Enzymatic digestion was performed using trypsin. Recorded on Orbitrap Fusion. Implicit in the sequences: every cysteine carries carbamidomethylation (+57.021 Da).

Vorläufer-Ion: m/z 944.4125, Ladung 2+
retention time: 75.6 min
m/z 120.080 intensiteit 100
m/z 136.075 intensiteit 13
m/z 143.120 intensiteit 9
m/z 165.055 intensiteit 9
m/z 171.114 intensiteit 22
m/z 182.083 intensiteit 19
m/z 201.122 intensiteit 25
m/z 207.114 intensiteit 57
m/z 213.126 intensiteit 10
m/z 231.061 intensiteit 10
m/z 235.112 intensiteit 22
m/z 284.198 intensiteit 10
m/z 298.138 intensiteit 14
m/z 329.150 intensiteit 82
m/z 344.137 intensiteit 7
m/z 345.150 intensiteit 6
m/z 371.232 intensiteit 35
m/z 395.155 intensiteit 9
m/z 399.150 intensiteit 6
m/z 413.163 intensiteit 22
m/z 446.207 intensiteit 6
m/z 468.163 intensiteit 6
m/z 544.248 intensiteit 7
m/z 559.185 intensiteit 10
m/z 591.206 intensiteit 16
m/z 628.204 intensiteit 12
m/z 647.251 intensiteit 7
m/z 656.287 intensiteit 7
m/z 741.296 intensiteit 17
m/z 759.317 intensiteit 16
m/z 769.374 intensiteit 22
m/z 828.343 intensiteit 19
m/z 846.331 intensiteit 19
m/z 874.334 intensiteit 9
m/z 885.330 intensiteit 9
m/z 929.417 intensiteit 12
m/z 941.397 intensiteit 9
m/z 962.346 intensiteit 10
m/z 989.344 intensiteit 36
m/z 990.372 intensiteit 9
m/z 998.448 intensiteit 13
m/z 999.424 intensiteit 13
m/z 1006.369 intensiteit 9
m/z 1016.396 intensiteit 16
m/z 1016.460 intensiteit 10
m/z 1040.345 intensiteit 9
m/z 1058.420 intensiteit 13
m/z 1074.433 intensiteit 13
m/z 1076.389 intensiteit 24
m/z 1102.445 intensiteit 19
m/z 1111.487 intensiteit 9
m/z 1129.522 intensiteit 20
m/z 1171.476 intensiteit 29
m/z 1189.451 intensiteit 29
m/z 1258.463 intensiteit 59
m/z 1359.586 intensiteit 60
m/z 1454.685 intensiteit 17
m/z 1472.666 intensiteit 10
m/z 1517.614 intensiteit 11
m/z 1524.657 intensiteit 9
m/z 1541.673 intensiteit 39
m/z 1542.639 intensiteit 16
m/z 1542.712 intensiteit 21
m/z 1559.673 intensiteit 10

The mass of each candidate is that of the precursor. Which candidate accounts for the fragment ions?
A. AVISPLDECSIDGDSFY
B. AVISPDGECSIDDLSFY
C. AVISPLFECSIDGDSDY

Answer: B (AVISPDGECSIDDLSFY). Ion matches (b and y): 8 for A, 13 for B and 5 for C.

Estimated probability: 99%
Matched peaks:
120.08,Imm-F
329.15,y2+
1359.59,b13+
1541.67,b15-H2O+
371.23,b4+
201.12,int. IS
769.37,b8+
171.11,b2+
1129.52,b11+
182.08,y1+
759.32,y6+
998.45,b10-H2O+
136.08,Imm-Y
929.42,b9+
1517.61,y13+
284.20,b3+
231.06,int. DD
1016.46,b10+
1559.67,b15+
1472.67,b14+
559.19,int. PDGEC
143.12,a2+
399.15,int. PDGE